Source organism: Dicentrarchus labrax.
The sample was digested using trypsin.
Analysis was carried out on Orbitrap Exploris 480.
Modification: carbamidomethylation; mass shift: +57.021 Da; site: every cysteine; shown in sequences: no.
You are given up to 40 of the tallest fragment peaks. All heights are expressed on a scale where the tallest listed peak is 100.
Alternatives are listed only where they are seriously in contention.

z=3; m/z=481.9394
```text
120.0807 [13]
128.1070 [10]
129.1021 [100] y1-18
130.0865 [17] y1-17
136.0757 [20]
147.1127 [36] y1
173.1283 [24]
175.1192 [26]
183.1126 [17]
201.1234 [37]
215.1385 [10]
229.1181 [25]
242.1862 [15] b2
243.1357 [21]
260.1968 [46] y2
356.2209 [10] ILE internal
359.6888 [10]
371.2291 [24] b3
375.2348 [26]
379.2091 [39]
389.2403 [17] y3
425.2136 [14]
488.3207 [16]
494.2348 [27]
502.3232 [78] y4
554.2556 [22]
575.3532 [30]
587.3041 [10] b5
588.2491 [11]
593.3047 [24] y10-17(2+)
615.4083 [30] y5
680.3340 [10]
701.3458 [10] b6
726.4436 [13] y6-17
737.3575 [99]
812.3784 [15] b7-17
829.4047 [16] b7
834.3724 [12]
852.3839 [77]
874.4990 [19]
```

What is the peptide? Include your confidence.
LKESENQILELK
Estimated probability: 0.99
Probably mixed in: AGTVNKGELSISLR [z=3] - 175.1192: y1 | 375.2348: y3 | 488.3207: y4 | 575.3532: y5 | 874.4990: y8